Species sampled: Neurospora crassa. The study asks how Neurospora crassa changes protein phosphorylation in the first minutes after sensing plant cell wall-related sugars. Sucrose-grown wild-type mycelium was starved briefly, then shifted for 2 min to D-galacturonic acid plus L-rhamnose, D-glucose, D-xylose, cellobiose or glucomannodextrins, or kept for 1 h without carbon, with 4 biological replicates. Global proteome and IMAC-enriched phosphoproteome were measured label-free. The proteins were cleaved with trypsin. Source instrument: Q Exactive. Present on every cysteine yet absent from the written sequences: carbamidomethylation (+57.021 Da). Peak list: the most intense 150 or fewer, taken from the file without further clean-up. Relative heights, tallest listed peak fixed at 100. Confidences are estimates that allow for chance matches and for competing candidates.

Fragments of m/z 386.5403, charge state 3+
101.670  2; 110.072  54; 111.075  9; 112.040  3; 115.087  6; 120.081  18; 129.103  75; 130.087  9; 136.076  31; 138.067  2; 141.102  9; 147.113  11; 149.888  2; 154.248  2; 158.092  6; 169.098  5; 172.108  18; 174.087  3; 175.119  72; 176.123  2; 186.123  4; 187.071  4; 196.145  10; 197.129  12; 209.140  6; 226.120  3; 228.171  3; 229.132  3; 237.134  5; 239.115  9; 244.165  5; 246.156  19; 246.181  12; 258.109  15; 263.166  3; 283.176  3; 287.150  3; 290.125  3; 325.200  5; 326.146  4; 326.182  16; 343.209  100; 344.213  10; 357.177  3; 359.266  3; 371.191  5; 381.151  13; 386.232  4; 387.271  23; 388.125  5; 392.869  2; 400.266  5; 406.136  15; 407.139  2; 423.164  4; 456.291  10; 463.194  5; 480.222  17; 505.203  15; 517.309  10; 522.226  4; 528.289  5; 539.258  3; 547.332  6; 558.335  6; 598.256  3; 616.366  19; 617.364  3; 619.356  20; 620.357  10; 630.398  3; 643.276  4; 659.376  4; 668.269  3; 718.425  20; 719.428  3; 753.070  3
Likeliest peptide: NSTHVYIPAR, high
Modifications: none; Molecular formula: C51H80N16O15; Monoisotopic mass: 1156.5989 Da; Mass error: +0.1 ppm; Explained intensity: 54%; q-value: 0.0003; Source protein: 1,4-alpha-glucan-branching enzyme (NCU05429, V5IQZ6); Observed mass: 1156.599 Da
Labelled peaks: imm. H 110.072, imm. H iso1 111.075, imm. Y 136.076, internal-PA-CO 141.102, y1-NH3 158.092, internal-PA 169.098, y3²⁺ 172.108, a2 174.087, y1 175.119, y1 iso1 176.123, internal-HV-CO 209.140, y2-NH3 229.132, internal-HV 237.134, internal-TH 239.115, y2 246.156, y3-H2O 325.200, internal-STH 326.146, y3-NH3 326.182, y3 343.209, y3 iso1 344.213, b4-NH3 423.164, y4 456.291, b5-NH3 522.226, b5 539.258, y5 619.356, y5 iso1 620.357, y6 718.425, y6 iso1 719.428